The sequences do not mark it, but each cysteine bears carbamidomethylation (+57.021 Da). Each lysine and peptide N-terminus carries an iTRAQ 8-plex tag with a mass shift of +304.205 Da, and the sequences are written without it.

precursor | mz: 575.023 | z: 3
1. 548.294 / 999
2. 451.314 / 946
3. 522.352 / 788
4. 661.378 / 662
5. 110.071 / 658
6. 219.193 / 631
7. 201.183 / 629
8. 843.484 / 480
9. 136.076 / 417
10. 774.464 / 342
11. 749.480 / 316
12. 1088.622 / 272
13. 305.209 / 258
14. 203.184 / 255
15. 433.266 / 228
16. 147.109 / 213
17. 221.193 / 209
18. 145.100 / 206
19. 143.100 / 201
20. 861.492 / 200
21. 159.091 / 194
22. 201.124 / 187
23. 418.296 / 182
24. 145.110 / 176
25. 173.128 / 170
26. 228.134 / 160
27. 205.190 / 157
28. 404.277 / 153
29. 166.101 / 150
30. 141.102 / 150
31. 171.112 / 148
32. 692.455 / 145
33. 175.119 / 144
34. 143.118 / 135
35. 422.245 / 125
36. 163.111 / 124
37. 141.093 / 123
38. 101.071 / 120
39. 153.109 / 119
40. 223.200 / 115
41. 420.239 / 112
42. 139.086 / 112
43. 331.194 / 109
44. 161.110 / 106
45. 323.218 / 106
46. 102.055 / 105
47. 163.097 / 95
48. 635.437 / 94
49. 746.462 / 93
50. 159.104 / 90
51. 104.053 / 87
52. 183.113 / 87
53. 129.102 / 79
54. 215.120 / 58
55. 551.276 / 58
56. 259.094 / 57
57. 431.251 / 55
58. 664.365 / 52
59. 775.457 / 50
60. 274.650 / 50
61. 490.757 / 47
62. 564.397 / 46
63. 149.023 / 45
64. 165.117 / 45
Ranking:
1. QDLLSLGGLAK (confident, 99%)
Molecular formula: C63[13C]14H135N19[15N]2O22; Theoretical neutral mass: 1722.0501 Da; Matched intensity: 44%; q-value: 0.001; Observed mass: 1722.047 Da; Order taken from the database: none
Peak annotations: 451.314 is y1 +K, 522.352 is y2 +A, 635.437 is y3 +L, 692.455 is y4 +G, 749.480 is y5 +G, 433.266 is b1 +Q, 548.294 is b2 +D, 661.378 is b3 +L, 774.464 is b4 +L, 861.492 is b5 +S, 1088.622 is b8 +LGG, 843.484 is b5-H2O, 746.462 is a4, 228.134 is int(LGG), 101.071 is immonium Q, 305.209 is cleaved tag

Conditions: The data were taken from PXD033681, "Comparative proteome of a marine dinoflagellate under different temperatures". This one is from Prorocentrum donghaiense. Recorded for this sample: material: cells; medium: K medium in filtered seawater (30 psu); itraq mix: 19, 22, 25 and 28 °C, two biological replicates each. The protein sample was treated with trypsin for digestion. Acquisition: HCD on Q Exactive.